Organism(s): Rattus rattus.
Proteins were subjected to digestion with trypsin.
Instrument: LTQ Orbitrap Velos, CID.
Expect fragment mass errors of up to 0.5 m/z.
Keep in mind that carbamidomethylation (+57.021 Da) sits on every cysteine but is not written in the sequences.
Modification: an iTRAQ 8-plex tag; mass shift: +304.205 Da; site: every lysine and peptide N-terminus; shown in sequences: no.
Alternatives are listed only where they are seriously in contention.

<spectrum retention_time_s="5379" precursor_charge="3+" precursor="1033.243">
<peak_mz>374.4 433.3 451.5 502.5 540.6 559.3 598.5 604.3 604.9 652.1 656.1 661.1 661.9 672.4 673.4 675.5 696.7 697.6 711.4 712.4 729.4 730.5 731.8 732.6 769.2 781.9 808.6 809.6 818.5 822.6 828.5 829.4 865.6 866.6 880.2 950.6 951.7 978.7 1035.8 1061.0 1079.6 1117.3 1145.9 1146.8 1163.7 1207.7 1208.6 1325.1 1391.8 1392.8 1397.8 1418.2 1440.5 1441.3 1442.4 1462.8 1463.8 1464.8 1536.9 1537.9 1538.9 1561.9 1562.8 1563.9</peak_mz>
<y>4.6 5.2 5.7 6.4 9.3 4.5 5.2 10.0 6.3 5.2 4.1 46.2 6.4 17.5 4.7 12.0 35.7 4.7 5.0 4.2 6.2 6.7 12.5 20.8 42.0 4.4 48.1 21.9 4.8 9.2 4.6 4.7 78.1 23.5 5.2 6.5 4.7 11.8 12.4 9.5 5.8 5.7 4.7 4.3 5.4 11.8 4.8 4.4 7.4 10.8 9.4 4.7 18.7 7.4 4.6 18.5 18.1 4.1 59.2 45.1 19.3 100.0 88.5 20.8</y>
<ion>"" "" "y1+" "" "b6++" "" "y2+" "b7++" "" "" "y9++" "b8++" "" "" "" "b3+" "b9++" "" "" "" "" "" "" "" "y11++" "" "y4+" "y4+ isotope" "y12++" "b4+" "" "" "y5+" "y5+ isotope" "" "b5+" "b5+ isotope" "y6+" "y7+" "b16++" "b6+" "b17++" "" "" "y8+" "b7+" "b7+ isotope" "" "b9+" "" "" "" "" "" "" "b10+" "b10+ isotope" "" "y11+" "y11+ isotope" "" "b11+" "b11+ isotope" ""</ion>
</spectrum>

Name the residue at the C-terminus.
Lysine, i.e. K.

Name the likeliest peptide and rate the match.
QEIFQEQLAAVPEFQGLGPLFK
Reliability: 99%

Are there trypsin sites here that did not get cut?
Count: 0.

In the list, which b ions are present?
b3, b4, b5, b6, b7, b8, b9, b10, b11, b16 and b17.